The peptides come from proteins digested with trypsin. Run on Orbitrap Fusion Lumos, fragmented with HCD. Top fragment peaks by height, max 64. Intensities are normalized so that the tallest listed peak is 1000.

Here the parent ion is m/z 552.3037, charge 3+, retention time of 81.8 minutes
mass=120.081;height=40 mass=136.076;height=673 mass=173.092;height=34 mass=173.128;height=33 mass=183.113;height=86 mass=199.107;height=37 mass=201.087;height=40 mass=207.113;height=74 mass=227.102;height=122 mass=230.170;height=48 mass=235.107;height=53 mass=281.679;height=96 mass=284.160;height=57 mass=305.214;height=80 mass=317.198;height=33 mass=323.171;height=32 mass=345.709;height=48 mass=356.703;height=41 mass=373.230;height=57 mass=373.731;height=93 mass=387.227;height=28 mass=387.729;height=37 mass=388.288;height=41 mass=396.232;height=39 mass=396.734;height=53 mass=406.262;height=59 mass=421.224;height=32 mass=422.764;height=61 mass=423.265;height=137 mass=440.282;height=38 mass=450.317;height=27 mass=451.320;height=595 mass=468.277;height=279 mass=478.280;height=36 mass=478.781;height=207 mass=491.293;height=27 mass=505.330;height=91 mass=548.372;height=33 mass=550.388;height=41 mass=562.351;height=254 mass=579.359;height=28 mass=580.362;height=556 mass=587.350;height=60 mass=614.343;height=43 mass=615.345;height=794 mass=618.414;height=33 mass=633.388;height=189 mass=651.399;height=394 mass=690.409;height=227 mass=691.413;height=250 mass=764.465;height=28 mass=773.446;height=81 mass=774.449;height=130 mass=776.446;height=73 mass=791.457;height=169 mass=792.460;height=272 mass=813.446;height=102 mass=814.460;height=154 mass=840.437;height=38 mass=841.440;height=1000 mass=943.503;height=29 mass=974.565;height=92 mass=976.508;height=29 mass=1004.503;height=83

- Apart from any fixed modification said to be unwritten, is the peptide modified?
  Yes. Mods: a TMTpro tag on the N-terminus and a TMTpro tag on K8.

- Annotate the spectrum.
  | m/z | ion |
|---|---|
| 451.32 | y1+ +K(tmtpro) |
| 580.36 | y2+ +E |
| 651.40 | y3+ +A |
| 814.46 | y4+ +Y |
| 943.50 | y5+ +E |
| 468.28 | b1+ +(tmtpro)-Y |
| 615.35 | b2+ +F |
| 841.44 | b4+ +PE |
| 1004.50 | b5+ +Y |
| 562.35 | y2-H2O+ |
| 281.68 | y2-H2O++ |
| 633.39 | y3-H2O+ |
| 317.20 | y3-H2O++ |
| 440.28 | a1+ |
| 587.35 | a2+ |
| 813.45 | a4+ |
| 976.51 | a5+ |
| 173.09 | internal AE-CO |
| 199.11 | internal PE-CO |
| 201.09 | internal AE |
| 207.11 | internal YA-CO |
| 227.10 | internal PE |
| 235.11 | internal YA |
| 120.08 | imm F |
| 136.08 | imm Y |
| 305.21 | tag ion |

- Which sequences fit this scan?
  (tmtpro)-YFPEYAEK(tmtpro)
Chance of being right: 99%

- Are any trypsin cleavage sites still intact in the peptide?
  None.

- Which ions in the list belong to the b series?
  b1, b2, b4 and b5.